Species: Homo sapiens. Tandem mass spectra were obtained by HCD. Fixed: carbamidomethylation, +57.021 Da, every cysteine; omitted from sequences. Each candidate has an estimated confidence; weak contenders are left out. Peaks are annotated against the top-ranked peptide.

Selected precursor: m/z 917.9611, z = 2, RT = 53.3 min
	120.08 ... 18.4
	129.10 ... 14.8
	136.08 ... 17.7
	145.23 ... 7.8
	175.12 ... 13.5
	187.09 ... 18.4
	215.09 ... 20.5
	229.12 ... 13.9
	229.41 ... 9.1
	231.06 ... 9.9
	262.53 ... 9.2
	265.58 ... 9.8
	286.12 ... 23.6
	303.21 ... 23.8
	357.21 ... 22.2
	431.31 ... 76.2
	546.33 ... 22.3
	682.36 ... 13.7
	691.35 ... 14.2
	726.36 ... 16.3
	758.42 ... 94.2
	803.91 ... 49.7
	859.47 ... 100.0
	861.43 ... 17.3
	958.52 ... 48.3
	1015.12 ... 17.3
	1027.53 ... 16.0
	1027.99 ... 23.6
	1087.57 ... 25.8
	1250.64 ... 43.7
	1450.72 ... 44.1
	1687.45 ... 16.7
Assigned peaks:
- 303.21: y2
- 431.31: y3
- 546.33: y4
- 758.42: y6
- 859.47: y7
- 958.52: y8
- 1087.57: y9
- 1250.64: y10
- 1450.72: y12
- 803.91: y14 2+
- 861.43: y15 2+
- 229.12: b2
- 129.10: y1-H2O
- 136.08: Imm-Y
Putative IDs:
1) LDGVAEYEVTPDDKRK (confident)
Formula: C79H127N21O29 | Theoretical neutral mass: 1833.9109 Da | Explained intensity: 68% | Backbone bonds with an ion: 11 of 15 | Taxon: Homo sapiens | Neutral mass: 1833.908 Da | Residues whose order the peaks leave open: G3-V4, A5-E6, P11-D12, R15-K16